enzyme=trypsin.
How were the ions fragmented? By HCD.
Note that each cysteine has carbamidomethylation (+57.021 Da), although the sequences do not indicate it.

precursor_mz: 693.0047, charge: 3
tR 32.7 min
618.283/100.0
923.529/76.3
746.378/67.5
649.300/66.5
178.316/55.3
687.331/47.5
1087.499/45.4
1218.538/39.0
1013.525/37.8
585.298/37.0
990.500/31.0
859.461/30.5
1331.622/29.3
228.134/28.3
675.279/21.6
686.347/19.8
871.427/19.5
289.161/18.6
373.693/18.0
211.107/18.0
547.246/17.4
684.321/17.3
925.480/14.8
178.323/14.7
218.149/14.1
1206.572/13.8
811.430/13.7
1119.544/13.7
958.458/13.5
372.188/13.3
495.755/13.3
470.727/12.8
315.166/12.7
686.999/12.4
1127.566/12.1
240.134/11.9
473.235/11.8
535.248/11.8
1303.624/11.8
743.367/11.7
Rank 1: REEAVTGQSEMLKAEENR
P(correct): 99%
Formula: C83H141N27O33S | Precursor error: +0.8 ppm | Matched intensity: 60% | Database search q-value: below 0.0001
Fragment annotation: 289.161 y2, 372.188 b7(2+), 373.693 y6(2+), 470.727 b9-18(2+), 495.755 y8(2+), 535.248 b10-18(2+), 547.246 y4, 585.298 b5, 618.283 y5, 686.347 b6, 686.999 p-18(3+), 687.331 p-17(3+), 743.367 b7, 746.378 y6, 859.461 y7, 871.427 b8, 958.458 b9, 990.500 y8, 1087.499 b10, 1119.544 y9, 1206.572 y10, 1218.538 b11, 1303.624 a12, 1331.622 b12